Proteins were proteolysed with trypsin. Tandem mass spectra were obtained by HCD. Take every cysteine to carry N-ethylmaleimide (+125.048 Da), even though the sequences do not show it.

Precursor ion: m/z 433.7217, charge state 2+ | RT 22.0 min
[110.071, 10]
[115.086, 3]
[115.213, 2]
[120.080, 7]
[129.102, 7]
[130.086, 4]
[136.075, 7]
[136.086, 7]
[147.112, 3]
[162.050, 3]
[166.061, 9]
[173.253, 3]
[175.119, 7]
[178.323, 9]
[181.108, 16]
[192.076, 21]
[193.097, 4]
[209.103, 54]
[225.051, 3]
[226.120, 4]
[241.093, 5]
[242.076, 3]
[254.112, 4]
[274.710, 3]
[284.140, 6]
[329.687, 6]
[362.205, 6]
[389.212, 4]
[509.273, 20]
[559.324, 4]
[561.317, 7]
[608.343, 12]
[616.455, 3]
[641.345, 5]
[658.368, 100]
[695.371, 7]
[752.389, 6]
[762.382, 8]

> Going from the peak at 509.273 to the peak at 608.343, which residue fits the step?
Delta = 99.070; match: valine (V) (residue mass 99.068).

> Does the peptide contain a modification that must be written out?
None to report.

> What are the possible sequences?
NGSVFTNK
Certainty: 99%

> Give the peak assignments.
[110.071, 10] unassigned
[115.086, 3] unassigned
[115.213, 2] unassigned
[120.080, 7] F immonium
[129.102, 7] y1-18
[130.086, 4] y1-17
[136.075, 7] unassigned
[136.086, 7] unassigned
[147.112, 3] y1
[162.050, 3] unassigned
[166.061, 9] unassigned
[173.253, 3] unassigned
[175.119, 7] unassigned
[178.323, 9] unassigned
[181.108, 16] unassigned
[192.076, 21] unassigned
[193.097, 4] unassigned
[209.103, 54] unassigned
[225.051, 3] unassigned
[226.120, 4] unassigned
[241.093, 5] b3-18
[242.076, 3] b3-17
[254.112, 4] unassigned
[274.710, 3] unassigned
[284.140, 6] unassigned
[329.687, 6] unassigned
[362.205, 6] y3
[389.212, 4] unassigned
[509.273, 20] y4
[559.324, 4] unassigned
[561.317, 7] unassigned
[608.343, 12] y5
[616.455, 3] unassigned
[641.345, 5] unassigned
[658.368, 100] unassigned
[695.371, 7] y6
[752.389, 6] y7
[762.382, 8] unassigned

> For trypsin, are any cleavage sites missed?
No.

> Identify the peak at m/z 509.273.
What appears at m/z 509.273 is y4, namely the last 4 residues (FTNK), charge 1+.

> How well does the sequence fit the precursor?
Compared with the calculated m/z (433.7220), the error amounts to -0.6 ppm.